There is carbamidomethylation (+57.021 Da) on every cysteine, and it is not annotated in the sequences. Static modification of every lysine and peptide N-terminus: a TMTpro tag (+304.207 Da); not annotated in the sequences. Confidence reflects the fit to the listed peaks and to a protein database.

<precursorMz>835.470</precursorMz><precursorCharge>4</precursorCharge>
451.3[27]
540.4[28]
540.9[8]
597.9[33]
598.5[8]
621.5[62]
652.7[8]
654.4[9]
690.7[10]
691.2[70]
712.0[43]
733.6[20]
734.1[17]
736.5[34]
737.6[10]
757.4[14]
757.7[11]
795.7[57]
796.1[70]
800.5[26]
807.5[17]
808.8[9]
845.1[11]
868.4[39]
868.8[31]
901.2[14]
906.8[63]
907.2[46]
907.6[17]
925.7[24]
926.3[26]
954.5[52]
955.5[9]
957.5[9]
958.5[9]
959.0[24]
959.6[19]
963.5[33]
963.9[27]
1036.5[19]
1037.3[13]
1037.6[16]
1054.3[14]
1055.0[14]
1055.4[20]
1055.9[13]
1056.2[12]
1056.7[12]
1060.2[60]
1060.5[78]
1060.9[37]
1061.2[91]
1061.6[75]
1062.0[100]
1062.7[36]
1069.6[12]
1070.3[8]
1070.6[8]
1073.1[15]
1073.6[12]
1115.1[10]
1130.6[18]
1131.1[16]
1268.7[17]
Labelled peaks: 451.3 y1; 621.5 y3; 736.5 y4; 807.5 y5; 954.5 y6; 1069.6 y7; 1268.7 y9; 959.0 y12^2; 1073.1 y14^2; 1130.6 y15^2; 868.4 y18^3; 540.4 b4^2; 597.9 b5^2; 654.4 b6^2; 712.0 b7^2; 1036.5 b10^2; 691.2 b10^3; 734.1 b11^3; 757.7 b12^3; 796.1 b13^3; 845.1 b14^3; 868.8 b15^3; 907.2 b16^3; 963.9 b18^3; 955.5 y6 M+1
Sequence: KQVDDLDTKDQADFADGLK, probability 99%
Formula: C122[13C]28H244N28[15N]8O47 | Theoretical neutral mass: 3337.8512 Da | Explained intensity: 42% | Bonds covered: 13 of 18 | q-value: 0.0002 | Source protein: Small secreted protein (KY5_4363, A0A291QCF2) | Taxon: Streptomyces formicae | Precursor neutral mass: 3337.851 Da

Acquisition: Material from Streptomyces formicae was analysed. Experimental condition: material: whole-cell biomass; medium: SFM agar; time: 5 days growth. Proteolysis: trypsin. Peptides were fragmented with CID and the spectra were recorded on Orbitrap Eclipse. Fragment tolerance: 0.5 m/z.